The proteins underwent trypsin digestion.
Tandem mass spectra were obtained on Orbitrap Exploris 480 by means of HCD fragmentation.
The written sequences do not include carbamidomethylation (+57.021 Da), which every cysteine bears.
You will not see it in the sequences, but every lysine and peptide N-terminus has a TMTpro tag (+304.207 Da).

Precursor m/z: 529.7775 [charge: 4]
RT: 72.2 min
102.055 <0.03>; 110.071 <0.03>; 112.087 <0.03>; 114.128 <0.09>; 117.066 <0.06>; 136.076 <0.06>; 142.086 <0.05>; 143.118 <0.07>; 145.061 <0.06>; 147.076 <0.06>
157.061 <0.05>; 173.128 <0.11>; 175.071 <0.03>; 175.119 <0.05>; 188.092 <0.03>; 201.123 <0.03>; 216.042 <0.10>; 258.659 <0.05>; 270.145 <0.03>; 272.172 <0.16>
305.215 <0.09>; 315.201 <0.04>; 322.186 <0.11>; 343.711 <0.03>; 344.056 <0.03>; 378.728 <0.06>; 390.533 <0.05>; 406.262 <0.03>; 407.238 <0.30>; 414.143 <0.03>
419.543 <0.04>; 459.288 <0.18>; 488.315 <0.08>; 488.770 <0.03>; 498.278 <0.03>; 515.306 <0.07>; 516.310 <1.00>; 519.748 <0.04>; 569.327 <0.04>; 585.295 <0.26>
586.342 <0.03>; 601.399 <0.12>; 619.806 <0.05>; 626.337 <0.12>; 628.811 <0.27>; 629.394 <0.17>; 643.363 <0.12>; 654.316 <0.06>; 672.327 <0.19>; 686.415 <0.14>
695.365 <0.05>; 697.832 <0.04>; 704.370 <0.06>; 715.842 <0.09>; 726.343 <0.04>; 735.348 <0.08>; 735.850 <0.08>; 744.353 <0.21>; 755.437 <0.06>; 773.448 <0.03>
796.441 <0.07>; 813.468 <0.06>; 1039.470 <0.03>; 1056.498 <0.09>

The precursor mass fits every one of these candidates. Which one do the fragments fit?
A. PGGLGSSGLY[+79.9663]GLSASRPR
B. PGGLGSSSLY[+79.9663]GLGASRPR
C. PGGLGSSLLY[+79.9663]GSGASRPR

B, that is, PGGLGSSSLY[+79.9663]GLGASRPR. Compare the matched b and y ions: 14 for A, 22 for B and 16 for C.

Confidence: 99%
Interpreted peaks:
immonium R-NH3	112.087
int(GS-CO)	117.066
immonium Y	136.076
int(GS)	145.061
int(SS-CO)	147.076
int(SS-H2O)	157.061
int(SL-CO)	173.128
int(SS)	175.071
y1	175.119
int(SL)	201.123
immonium Y(ph)	216.042
y2	272.172
tag ion	305.215
y6²⁺	322.186
y7²⁺	378.728
y10³⁺	390.533
y8²⁺	407.238
int(LY[+79.9663]G)	414.143
y11³⁺	419.543
b2	459.288
a3	488.315
y4-NH3	498.278
y4	515.306
b3	516.310
y9-H2O²⁺	519.748
y10²⁺	585.295
y5	586.342
a4	601.399
y11-H2O²⁺	619.806
y6-NH3	626.337
y11²⁺	628.811
b4	629.394
y6	643.363
y12²⁺	672.327
b5	686.415
y13²⁺	715.842
y14-H2O²⁺	735.348
y14-H2O²⁺ iso1	735.850
y14²⁺	744.353
b6-H2O	755.437
b6	773.448
y8-NH3	796.441
y8	813.468
y9-NH3	1039.470
y9	1056.498